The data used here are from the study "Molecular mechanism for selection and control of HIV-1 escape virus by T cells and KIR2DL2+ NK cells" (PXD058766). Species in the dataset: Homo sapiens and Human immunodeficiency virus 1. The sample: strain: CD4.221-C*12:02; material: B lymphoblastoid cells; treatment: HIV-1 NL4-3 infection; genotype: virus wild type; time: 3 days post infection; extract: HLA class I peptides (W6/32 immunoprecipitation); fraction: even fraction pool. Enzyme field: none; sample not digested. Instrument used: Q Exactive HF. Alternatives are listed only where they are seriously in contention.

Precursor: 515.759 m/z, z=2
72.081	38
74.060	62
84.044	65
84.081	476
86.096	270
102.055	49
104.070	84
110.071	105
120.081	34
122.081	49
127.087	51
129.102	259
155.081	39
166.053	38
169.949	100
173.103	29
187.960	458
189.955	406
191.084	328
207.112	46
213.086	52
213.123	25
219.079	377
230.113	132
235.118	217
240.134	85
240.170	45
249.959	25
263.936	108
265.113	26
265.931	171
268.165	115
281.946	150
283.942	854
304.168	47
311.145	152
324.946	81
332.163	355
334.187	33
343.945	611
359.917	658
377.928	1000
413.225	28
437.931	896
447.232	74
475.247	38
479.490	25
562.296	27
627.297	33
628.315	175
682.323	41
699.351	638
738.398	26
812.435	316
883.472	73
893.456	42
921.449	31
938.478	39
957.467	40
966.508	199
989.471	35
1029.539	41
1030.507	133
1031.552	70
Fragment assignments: 74.060 = Imm-T | 86.096 = Imm-L/I | 110.071 = Imm-H | 155.081 = b2-64 | 191.084 = a2 | 219.079 = b2 | 268.165 = b3-64 | 304.168 = a3 | 332.163 = b3 | 413.225 = y3 | 628.315 = y5 | 682.323 = y6-17 | 699.351 = y6 | 812.435 = y7 | 883.472 = y8 | 1030.507 = prec
Sequence: M[Oxidation]AIANTRTH [almost certain, 99%]
PTMs: oxidation on M1
Monoisotopic mass: 1029.5026 Da
Cleavages seen: 5 of 8
Species: Homo sapiens
Measured neutral mass: 1029.503 Da